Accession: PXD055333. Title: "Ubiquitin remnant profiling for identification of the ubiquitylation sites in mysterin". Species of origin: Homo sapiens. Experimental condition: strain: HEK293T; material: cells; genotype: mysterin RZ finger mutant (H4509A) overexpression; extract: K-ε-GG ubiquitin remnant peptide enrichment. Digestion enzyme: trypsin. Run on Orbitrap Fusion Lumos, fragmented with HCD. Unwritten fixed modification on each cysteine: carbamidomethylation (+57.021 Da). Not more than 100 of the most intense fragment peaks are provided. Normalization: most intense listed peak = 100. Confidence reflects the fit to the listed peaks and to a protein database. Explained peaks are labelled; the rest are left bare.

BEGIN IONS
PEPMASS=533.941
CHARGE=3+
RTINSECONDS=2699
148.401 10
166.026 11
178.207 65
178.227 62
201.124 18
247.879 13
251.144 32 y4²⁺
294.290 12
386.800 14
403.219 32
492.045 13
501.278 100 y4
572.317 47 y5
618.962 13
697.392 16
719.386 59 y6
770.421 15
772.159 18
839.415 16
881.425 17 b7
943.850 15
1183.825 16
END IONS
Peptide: HIK(gg)EAGMFAPTQR, probability 0.90
Elemental formula: C69H110N22O20S
Monoisotopic mass: 1598.7987 Da
Bond coverage: 3 of 12
Protein: Choline-phosphate cytidylyltransferase A (PCYT1A, P49585)
Location: 184-196
Neutral mass: 1598.801 Da
Order taken from the database: H1-M7, P10-R13